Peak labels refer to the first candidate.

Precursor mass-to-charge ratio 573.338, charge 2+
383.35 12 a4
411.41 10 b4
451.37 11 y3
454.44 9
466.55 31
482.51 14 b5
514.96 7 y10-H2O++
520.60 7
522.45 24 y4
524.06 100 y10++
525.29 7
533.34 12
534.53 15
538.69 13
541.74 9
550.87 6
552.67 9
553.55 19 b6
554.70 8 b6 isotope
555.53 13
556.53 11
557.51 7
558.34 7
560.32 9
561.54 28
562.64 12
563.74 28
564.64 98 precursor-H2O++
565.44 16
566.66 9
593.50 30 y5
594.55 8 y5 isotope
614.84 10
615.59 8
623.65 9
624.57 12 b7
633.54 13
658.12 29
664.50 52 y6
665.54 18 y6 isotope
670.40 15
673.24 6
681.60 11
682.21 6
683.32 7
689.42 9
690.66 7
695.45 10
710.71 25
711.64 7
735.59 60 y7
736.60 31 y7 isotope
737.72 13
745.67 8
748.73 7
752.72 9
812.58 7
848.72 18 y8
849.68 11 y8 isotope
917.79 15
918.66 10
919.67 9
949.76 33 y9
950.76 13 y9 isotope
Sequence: VPTLAAAAYLR 99%
PTMs: none
Formula: C53H88N14O14
Monoisotopic mass: 1144.6604 Da
Matched intensity: 54%
Stretches of unproven order: Y9-R11

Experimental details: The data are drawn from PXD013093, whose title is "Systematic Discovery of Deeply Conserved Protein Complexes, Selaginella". The biological source of the sample is Selaginella moellendorffii. Conditions of this sample: run type: fraction series; material: green tissue; extract: native protein extract, size exclusion chromatography; fraction: SEC fraction 26. Peptides were generated by digestion with trypsin. MS instrument: Orbitrap Fusion Lumos. Fragments were measured at unit resolution, so match them within 0.5 m/z.